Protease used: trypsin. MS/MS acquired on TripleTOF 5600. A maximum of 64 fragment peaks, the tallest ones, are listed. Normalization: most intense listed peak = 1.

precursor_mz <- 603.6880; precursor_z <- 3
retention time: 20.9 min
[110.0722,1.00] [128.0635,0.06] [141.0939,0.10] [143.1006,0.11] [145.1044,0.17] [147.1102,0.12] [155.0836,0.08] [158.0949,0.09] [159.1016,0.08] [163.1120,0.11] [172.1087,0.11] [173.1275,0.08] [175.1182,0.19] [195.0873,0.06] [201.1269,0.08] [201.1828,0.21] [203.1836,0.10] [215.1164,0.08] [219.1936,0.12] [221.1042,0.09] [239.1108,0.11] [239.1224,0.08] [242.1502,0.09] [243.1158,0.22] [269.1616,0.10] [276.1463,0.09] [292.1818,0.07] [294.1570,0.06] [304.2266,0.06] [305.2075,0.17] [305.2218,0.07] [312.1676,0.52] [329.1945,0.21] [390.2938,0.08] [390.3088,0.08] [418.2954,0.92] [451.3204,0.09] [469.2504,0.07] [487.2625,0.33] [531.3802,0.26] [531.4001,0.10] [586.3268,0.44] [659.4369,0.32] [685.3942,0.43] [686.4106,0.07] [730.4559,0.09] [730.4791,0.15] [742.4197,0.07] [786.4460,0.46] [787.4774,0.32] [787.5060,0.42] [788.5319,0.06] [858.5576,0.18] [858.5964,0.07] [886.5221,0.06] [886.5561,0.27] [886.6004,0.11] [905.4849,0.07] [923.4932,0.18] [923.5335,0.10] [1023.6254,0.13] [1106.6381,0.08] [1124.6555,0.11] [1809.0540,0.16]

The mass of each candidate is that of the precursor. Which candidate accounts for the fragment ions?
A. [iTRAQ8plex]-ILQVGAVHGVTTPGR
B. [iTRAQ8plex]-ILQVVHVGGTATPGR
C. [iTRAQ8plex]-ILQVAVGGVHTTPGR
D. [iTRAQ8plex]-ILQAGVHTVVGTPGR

Answer D: [iTRAQ8plex]-ILQAGVHTVVGTPGR. Totals of matched b and y ions: 7 for A, 5 for B, 5 for C and 15 for D.

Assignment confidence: 0.99
Matched peaks:
mz,ion
110.0722,immonium H
418.2954,b1
312.1676,y3-NH3
786.4460,y8
586.3268,y6
685.3942,y7
787.5060,b5
487.2625,y5
659.4369,b3
886.5561,b6
531.3802,b2
329.1945,y3
175.1182,y1
923.4932,y9
1809.0540,precursor
730.4791,b4
1023.6254,b7
239.1108,int(HT)
1124.6555,b8
242.1502,int(LQ)
221.1042,int(HT-H2O)
158.0949,y1-NH3
390.3088,a1
215.1164,y2-NH3
905.4849,y9-H2O
469.2504,y5-H2O
294.1570,int(GVH)